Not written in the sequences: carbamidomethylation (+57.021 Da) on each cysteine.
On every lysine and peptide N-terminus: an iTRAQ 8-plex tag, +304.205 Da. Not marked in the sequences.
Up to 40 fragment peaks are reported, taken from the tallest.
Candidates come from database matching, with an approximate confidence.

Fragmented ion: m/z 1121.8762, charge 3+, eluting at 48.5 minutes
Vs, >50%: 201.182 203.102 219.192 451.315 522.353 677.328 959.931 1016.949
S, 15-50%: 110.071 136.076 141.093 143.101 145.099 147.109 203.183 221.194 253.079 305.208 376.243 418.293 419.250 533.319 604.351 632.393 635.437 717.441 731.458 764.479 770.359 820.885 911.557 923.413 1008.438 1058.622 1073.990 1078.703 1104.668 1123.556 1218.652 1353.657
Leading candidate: NYRPVCGSDGETYN[+0.9840]NICFFEIAK
Confidence: probable, 90%
Lower-ranked matches: NYRPVCGSDGETYNN[+0.9840]ICFFEIAK (unlikely, 5%)
Formula: C134[13C]14H223N37[15N]2O46S2
Monoisotopic mass: 3362.6161 Da
Error: -2.8 ppm
Intensity explained: 49%
Cleavages seen: 13 of 22
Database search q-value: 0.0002
Protein match: Kazal-type proteinase inhibitor (Q673H2)
Species: Penaeus vannamei
Observed mass: 3362.607 Da
Order not shown by the fragments: Y2-D9, G10-E11, Y13-N14
Fragment assignments, assuming the first: 451.315 is y1; 522.353 is y2; 1016.949 is b15^2+; 959.931 is b14^2+; 677.328 is b9^2+; 770.359 is b11^2+; 635.437 is y3; 911.557 is y5; 764.479 is y4; 1218.652 is y7; 1353.657 is b9; 136.076 is imm(Y); 419.250 is b1; 820.885 is b12^2+; 1058.622 is y6; 1008.438 is b15-17^2+

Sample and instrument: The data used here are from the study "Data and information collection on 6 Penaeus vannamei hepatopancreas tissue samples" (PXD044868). The sample analysed here came from Penaeus vannamei. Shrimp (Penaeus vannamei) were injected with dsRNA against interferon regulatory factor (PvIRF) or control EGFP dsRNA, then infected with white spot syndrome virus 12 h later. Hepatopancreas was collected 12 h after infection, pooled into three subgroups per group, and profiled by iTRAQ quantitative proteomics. Digestion was done with trypsin. The instrument was Q Exactive HF.